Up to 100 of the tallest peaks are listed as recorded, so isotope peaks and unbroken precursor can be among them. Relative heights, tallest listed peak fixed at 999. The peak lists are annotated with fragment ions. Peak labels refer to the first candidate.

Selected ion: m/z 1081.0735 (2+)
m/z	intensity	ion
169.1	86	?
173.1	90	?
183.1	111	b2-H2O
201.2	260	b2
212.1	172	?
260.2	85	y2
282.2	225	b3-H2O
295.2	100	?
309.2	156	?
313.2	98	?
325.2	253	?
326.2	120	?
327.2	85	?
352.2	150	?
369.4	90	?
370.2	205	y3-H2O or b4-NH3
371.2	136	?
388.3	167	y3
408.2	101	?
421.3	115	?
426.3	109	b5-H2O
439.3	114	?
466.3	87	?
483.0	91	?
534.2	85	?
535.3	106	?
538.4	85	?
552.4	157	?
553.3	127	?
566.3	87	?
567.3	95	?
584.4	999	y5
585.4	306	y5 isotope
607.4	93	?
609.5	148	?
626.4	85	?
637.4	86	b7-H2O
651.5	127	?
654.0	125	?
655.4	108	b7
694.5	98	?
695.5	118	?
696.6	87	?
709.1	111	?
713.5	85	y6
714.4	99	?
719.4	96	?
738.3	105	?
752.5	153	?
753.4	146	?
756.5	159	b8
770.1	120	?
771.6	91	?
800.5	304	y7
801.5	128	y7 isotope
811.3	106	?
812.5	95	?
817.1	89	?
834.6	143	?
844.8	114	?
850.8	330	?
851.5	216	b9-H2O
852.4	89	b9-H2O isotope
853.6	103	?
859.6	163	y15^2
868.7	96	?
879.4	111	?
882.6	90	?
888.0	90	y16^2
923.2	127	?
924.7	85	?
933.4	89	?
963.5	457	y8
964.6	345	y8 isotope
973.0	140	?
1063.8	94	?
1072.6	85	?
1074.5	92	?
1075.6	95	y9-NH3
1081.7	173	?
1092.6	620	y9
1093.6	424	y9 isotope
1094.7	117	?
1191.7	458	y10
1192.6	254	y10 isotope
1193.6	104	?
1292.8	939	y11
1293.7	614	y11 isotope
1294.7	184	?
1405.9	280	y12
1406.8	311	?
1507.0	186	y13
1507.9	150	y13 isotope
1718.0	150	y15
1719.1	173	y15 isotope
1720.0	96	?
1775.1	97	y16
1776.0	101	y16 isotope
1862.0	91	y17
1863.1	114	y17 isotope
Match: VTVSGPNTLTVEYSEPVQLK
Confidence in the match: confident
PTMs: none
Formula: C96H157N23O33
Explained intensity: 56%
Bonds covered: 15 of 19
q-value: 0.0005
Source protein: SLH domain-containing protein (Ccel_3398, B8I1Q1)
Protein's organism: Ruminiclostridium cellulolyticum
Observed mass: 2160.132 Da
Stretches of unproven order: V1-T2, P6-N7, P16-V17, L19-K20

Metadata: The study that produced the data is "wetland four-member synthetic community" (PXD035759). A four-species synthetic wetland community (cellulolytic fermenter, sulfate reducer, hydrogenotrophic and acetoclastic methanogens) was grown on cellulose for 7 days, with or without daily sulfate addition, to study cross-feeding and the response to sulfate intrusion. Recorded for this sample: organism: Ruminiclostridium cellulolyticum + Desulfovibrio vulgaris + Methanospirillum hungatei + Methanosaeta concilii; strain: H10 + Hildenborough + JF-1 + GP6; material: cells (quad-culture cell pellet); medium: modified VM medium with 10 g/L cellulose. Proteins were digested with trypsin. Instrument: LTQ Orbitrap Elite (fragmentation by HCD). Low-resolution MS/MS; allow 0.5 m/z on fragment masses.